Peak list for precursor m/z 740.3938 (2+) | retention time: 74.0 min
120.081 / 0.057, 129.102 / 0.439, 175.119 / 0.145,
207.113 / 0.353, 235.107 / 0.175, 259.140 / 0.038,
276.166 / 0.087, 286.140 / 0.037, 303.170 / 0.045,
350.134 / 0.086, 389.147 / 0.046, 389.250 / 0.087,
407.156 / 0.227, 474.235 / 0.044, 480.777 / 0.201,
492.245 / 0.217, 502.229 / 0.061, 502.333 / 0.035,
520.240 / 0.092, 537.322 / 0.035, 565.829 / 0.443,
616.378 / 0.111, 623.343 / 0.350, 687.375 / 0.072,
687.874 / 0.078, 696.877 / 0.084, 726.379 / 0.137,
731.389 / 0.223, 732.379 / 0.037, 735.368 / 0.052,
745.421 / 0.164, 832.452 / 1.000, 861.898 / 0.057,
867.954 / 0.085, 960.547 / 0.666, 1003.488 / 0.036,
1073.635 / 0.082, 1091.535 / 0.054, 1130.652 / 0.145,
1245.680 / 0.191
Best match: SFDGLKSENIITR, firm, 99%
Modified residues: none
Chemical formula: C64H106N18O22
Monoisotopic mass: 1478.7729 Da
Matched intensity: 86%
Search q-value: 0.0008
Neutral mass: 1478.773 Da
Peptide ends: one end was not made by the enzyme
Residues whose order the peaks leave open: none
Ion assignments:
  120.081 immonium F
  175.119 y1
  207.113 a2
  235.107 b2
  259.140 y2-NH3
  276.166 y2
  286.140 internal DGL
  350.134 b3
  389.147 b4-H2O
  389.250 y3
  407.156 b4
  480.777 y8(2+)
  492.245 a5
  502.229 b5-H2O
  502.333 y4
  520.240 b5
  537.322 y9(2+)
  565.829 y10(2+)
  616.378 y5
  623.343 y11(2+)
  687.874 y12-H2O(2+)
  696.877 y12(2+)
  731.389 precursor-H2O(2+)
  735.368 b7
  745.421 y6
  832.452 y7
  960.547 y8
  1073.635 y9
  1091.535 b10
  1130.652 y10
  1245.680 y11

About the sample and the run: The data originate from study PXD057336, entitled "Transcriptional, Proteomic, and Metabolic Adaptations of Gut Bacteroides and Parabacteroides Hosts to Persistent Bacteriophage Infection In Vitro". enzyme=trypsin. Instrument and fragmentation method: Orbitrap Exploris 480, HCD.